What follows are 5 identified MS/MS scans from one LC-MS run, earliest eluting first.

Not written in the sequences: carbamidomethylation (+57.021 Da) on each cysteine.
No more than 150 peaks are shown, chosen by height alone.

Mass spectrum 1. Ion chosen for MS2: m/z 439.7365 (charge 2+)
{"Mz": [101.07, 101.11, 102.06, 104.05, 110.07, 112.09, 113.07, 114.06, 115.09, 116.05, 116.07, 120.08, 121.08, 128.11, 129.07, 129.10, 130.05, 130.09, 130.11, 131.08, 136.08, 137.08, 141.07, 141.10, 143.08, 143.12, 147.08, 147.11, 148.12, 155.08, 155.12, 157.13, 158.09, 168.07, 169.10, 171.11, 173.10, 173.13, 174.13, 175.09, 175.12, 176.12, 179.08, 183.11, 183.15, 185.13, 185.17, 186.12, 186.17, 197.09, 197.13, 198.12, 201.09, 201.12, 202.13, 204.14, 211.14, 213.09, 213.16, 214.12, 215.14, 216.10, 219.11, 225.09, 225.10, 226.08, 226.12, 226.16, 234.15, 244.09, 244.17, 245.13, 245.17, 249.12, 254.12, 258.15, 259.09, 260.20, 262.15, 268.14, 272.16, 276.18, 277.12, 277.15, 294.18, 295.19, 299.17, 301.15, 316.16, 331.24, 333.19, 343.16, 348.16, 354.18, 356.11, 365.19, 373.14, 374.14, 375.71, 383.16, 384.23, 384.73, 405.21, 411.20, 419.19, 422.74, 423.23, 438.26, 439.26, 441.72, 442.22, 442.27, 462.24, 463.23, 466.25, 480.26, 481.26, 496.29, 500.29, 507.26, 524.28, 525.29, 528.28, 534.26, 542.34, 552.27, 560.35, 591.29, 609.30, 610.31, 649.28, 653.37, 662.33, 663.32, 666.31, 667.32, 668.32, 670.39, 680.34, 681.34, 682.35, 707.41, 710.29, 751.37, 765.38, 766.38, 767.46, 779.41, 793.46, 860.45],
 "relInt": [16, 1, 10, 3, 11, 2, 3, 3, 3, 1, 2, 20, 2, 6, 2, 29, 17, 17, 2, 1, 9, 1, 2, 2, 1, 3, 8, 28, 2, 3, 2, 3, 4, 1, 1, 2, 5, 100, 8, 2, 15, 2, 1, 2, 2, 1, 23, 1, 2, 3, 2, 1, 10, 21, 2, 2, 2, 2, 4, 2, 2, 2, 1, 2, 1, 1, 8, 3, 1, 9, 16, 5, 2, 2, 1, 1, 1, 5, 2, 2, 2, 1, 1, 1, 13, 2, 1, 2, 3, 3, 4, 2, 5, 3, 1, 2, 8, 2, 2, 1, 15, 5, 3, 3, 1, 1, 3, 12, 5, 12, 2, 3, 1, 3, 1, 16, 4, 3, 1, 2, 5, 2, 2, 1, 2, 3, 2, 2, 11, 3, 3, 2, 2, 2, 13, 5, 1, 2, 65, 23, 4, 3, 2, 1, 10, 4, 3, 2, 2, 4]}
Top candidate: IVNEEFK
Estimated confidence: near certain, 99%
Protein: Ume1p (UME1, A0A1D8PRH3); Observed mass: 877.458 Da
Peak annotations: y1-H2O (129.10), y1 (147.11), a2 (185.17), immonium F (120.08), y1-NH3 (130.09), y5 (666.31), y2 (294.18), immonium E (102.06), y6 (765.38), y5 isotope (667.32), y6 isotope (766.38), b2 (213.16), y3-H2O (405.21), y3 (423.23), y4 (552.27), y5-NH3 (649.28), a2 isotope (186.17), y2 isotope (295.19), y1-H2O isotope (130.11), y1 isotope (148.12), immonium F isotope (121.08), y4-H2O (534.26), immonium K (101.11), y5 2nd isotope (668.32), y2-NH3 (277.15)

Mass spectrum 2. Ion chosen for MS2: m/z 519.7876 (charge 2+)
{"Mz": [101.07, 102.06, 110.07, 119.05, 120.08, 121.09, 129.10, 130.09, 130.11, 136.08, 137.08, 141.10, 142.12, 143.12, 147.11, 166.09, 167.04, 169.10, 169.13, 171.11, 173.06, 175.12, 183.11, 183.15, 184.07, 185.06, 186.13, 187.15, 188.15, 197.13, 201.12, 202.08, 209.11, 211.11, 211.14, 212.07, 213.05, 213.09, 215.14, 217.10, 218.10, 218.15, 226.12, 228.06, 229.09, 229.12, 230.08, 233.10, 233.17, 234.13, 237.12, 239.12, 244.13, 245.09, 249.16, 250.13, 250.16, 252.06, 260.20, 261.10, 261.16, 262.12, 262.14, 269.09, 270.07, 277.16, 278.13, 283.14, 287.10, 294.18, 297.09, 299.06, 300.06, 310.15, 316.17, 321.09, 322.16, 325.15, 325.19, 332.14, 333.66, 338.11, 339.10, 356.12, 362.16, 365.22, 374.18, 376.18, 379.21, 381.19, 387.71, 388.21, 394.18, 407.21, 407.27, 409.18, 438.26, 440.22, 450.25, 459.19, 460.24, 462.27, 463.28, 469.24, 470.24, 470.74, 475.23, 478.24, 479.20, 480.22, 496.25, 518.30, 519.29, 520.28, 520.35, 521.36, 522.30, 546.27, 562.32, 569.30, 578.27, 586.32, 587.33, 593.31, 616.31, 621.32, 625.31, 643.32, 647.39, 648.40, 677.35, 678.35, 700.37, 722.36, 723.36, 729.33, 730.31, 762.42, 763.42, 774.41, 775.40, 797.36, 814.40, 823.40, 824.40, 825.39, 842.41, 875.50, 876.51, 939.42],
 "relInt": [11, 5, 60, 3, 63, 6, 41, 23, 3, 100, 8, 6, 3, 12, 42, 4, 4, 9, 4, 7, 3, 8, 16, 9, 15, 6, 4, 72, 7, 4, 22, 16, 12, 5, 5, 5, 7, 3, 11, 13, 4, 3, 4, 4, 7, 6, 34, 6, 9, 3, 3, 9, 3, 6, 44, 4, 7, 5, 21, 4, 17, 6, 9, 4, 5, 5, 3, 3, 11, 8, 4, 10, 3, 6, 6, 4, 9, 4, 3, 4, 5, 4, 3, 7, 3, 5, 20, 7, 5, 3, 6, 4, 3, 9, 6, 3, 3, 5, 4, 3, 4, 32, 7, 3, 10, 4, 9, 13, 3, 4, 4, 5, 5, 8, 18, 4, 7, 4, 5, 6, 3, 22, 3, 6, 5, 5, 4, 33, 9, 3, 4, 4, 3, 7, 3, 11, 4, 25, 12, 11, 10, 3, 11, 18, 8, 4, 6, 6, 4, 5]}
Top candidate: YLDGKPAFK
Estimated confidence: near certain, 99%
Protein: M-AAA protease subunit (CAALFM_C200700WA, Q5AD10); Observed mass: 1037.561 Da
Peak annotations: immonium Y (136.08), immonium F (120.08), a2 (249.16), y1 (147.11), y1-H2O (129.10), y4 (462.27), y7 (762.42), y1-NH3 (130.09), y7 isotope (763.42), y6 (647.39), immonium Y isotope (137.08), y2 (294.18), y4 isotope (463.28), a2 isotope (250.16), immonium F isotope (121.09), y8 (875.50), internal PAF (316.17), b2 (277.16), y3 (365.22), y8 isotope (876.51), y6 isotope (648.40), y8 2+ (438.26), y1-H2O isotope (130.11)

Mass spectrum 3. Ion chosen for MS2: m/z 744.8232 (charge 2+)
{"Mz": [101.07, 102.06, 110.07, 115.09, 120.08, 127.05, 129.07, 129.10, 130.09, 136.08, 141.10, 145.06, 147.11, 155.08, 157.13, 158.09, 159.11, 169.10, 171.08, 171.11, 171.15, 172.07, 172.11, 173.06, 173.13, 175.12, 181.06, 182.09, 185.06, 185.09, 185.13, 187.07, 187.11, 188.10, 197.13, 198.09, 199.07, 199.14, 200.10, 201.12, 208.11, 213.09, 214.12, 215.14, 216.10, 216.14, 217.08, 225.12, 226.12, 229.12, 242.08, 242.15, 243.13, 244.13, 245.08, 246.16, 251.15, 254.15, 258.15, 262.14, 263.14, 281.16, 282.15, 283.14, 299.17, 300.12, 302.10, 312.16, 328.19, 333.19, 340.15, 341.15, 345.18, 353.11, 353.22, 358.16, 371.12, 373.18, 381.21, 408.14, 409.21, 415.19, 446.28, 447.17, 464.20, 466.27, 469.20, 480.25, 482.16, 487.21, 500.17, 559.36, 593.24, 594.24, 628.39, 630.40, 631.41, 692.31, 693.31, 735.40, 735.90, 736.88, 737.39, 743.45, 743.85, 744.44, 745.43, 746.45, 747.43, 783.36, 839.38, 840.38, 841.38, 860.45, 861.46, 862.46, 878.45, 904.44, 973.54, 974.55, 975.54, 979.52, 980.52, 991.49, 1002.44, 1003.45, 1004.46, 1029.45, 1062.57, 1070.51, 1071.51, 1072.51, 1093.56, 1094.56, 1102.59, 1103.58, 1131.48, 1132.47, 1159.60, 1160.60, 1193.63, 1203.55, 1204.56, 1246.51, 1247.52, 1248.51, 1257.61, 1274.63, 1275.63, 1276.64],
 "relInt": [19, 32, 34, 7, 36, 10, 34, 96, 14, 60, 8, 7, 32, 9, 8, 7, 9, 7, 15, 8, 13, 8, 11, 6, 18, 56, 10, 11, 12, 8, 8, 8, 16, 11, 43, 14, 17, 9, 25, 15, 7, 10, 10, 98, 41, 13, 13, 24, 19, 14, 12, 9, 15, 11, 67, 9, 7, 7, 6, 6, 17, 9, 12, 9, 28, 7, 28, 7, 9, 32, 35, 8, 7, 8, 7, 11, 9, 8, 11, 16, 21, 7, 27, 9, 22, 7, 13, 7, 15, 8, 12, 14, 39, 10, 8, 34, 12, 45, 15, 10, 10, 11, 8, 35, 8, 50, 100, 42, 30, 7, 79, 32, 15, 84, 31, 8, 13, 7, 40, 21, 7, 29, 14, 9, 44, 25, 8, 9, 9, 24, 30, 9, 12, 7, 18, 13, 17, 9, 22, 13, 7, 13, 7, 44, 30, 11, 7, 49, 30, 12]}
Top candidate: EIDEYFVECER
Estimated confidence: near certain, 99%
Observed mass: 1487.632 Da
Peak annotations: a2 (215.14), y6 (839.38), immonium Y (136.08), y1 (175.12), y5 (692.31), y9 (1246.51), y7 (1002.44), y4 (593.24), immonium F (120.08), b3-H2O (340.15), a1 (102.06), y6 isotope (840.38), y9 isotope (1247.52), y7 isotope (1003.45), b2-H2O (225.12), y3 (464.20), y8 (1131.48), internal DEY (408.14), y6 2nd isotope (841.38), b2 (243.13), y5 isotope (693.31), b4-H2O (469.20), a2 isotope (216.14), b3 (358.16), y4 isotope (594.24), y3-NH3 (447.17), y8 isotope (1132.47), y7 2nd isotope (1004.46), b3-H2O isotope (341.15), y1-NH3 (158.09)

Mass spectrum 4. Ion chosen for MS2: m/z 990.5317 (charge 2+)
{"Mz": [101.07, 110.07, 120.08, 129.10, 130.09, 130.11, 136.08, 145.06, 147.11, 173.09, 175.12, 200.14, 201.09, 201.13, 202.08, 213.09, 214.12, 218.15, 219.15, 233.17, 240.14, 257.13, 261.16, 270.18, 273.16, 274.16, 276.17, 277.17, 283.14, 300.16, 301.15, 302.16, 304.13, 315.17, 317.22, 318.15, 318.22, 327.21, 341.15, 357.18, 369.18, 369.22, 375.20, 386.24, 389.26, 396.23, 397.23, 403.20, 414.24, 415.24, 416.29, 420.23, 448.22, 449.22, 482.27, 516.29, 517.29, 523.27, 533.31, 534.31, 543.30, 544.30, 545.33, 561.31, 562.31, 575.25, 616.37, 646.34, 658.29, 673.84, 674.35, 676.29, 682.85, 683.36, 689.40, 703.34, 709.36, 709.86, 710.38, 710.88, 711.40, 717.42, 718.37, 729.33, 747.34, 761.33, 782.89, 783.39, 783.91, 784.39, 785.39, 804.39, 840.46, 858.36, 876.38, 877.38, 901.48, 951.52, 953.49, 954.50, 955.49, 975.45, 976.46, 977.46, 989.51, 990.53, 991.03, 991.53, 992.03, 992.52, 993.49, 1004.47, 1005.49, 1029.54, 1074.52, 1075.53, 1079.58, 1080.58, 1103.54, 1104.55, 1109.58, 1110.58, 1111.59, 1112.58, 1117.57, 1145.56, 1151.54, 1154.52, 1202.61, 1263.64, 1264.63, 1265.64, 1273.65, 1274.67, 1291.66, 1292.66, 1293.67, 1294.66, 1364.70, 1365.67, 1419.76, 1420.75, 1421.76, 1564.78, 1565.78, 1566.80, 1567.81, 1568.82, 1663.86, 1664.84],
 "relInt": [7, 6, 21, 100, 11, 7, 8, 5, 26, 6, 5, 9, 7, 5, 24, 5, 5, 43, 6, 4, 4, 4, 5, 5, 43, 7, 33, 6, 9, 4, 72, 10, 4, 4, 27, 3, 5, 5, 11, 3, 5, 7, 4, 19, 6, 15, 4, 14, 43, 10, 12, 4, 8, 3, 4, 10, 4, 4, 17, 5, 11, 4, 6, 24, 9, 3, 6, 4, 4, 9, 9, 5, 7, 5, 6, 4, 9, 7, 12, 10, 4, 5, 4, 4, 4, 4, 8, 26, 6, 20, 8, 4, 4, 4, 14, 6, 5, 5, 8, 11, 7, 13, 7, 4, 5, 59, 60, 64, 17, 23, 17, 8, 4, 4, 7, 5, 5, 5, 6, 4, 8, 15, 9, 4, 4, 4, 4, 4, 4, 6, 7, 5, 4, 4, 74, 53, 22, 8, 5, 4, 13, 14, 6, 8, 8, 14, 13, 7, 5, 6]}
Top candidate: SGGVLFKPDQSFTAEVVAK
Estimated confidence: near certain, 99%
Protein: Peroxisomal hydratase-dehydrogenase-epimerase (FOX2, A0A1D8PJ13); Observed mass: 1979.049 Da
Peak annotations: y1-H2O (129.10), y12 (1291.66), b4 (301.15), prec 2+ 2nd isotope (991.53), prec 2+ isotope (991.03), prec 2+ (990.53), y12 isotope (1292.66), b5 (414.24), y2 (218.15), a4 (273.16), internal FK (276.17), y3 (317.22), y1 (147.11), b6 (561.31), b3 (202.08), y12 2nd isotope (1293.67), immonium F (120.08), a5 (386.24), prec 2+ 3rd isotope (992.03), a6 (533.31), b5-H2O (396.23), y13 isotope (1420.75), y13 (1419.76), y4 (416.29), y13 2+ (710.38), y1-NH3 (130.09), b6-H2O (543.30), internal PDQ (341.15), y13 2+ isotope (710.88), b5 isotope (415.24), b4-H2O (283.14), b13-H2O 2+ isotope (674.35), y2-H2O (200.14), b14-H2O 2+ (709.36), b6 isotope (562.31), b13-H2O 2+ (673.84), b15 2+ (782.89), b15 isotope (1565.78), y12 3rd isotope (1294.66), b15 (1564.78), b13 2+ (682.85), y1-H2O isotope (130.11), a4 isotope (274.16), immonium Q (101.07), b14-H2O 2+ isotope (709.86), internal AE (201.09), b7 (689.40), y14 2+ (783.91), y5 (545.33), y13 2nd isotope (1421.76), internal TA (173.09), y6 (616.37), b12 (1263.64), internal LFK (389.26), y2 isotope (219.15), internal FK isotope (277.17), y9 (951.52), b9 (901.48), a6 isotope (534.31), b13 2+ isotope (683.36), y2-NH3 (201.13), internal LF (261.16), y7 (717.42), internal GGV (214.12), y10 (1079.58), b2 (145.06), internal PD (213.09), internal GGVL (327.21), y3 isotope (318.22), b13 (1364.70), y10 isotope (1080.58), b16 (1663.86), internal GVL (270.18), b14 2+ (718.37), y12-H2O (1273.65), y12 2+ (646.34), b6-H2O isotope (544.30), internal LF-CO (233.17), internal AEV (300.16), b10 (1029.54), b5-H2O isotope (397.23), y15 2+ (840.46)

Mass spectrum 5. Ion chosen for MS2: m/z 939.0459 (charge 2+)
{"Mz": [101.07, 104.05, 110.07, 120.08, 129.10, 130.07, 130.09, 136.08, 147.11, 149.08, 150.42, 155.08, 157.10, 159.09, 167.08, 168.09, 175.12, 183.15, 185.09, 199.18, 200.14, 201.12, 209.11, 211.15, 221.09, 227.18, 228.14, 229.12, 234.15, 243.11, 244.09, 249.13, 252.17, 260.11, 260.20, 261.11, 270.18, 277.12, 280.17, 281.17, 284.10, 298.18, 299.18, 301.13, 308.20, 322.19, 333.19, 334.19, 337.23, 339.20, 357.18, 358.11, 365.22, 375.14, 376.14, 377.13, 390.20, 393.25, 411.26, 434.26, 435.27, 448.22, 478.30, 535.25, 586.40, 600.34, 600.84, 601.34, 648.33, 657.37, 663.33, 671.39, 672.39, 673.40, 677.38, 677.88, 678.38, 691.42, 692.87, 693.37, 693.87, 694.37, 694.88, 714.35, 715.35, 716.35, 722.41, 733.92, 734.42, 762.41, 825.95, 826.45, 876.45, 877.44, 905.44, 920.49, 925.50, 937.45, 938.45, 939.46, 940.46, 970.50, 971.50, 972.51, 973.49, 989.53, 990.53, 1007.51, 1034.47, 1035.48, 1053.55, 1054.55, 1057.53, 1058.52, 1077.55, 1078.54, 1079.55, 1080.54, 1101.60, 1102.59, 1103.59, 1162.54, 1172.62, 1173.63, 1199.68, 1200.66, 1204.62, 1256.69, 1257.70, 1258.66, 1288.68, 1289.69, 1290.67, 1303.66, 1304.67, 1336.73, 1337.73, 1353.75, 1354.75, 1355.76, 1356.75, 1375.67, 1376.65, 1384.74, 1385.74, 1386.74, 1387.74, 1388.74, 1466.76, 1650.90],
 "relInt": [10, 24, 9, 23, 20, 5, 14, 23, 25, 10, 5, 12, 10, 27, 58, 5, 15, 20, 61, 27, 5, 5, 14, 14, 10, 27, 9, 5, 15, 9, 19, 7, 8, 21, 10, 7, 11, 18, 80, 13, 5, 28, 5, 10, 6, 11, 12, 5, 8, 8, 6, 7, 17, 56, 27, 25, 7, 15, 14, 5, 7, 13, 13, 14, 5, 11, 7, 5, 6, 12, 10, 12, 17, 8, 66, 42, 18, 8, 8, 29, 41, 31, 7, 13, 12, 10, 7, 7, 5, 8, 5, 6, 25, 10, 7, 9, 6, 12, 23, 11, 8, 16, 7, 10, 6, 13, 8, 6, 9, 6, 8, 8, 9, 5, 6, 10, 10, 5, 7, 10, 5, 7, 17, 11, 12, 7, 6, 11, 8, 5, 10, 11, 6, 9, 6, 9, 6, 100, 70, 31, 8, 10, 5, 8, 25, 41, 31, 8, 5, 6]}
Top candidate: IIPSIPGPLINVNDSISK
Estimated confidence: near certain, 99%
Protein: Phosphatidylinositol-3-phosphate-binding protein (BEM1, A0A1D8PLB6); Observed mass: 1876.077 Da
Peak annotations: y13 (1353.75), internal IPS-H2O (280.17), y13 isotope (1354.75), y13 2+ (677.38), y13 2+ isotope (677.88), y13 2nd isotope (1355.76), internal IPS (298.18), b2 (227.18), a2 (199.18), y1 (147.11), y8 (876.45), y1-H2O (129.10), y13 2+ 2nd isotope (678.38), internal IPGP (365.22), y2 (234.15), b4-H2O (393.25), y1-NH3 (130.09), b4 (411.26), internal PGPLI (478.30), y9 (989.53), internal IPS-H2O isotope (281.17), y11 (1199.68), y11 2+ (600.34), y12 (1256.69), y9-NH3 (972.51), y6 (663.33), y8 isotope (877.44), y13-NH3 (1336.73), y12 isotope (1257.70), y9 isotope (990.53), y13 3rd isotope (1356.75), y7 (762.41), y14 2+ (733.92), y11 2+ isotope (600.84), y13-NH3 isotope (1337.73), y16 (1650.90), y16 2+ isotope (826.45), y11 2+ 2nd isotope (601.34), y16 2+ (825.95), internal IPS isotope (299.18), y4 (434.26), y14 2+ isotope (734.42)
Probable second peptide in the scan: YGLNQMAEEQENLVLK, 2+, precursor 939.98. Ions: b2 (221.09), y2 (260.20), b4 (448.22), y5 (586.40), y10 (1172.62), y11 (1303.66)

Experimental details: The material is from Candida albicans. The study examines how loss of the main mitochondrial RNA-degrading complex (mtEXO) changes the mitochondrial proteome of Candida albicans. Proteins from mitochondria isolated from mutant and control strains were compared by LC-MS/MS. Conditions of this sample: material: isolated mitochondria; extract: FASP trypsin digest. Protein digestion was performed with trypsin. How were the spectra acquired? On LTQ Orbitrap Elite, using HCD.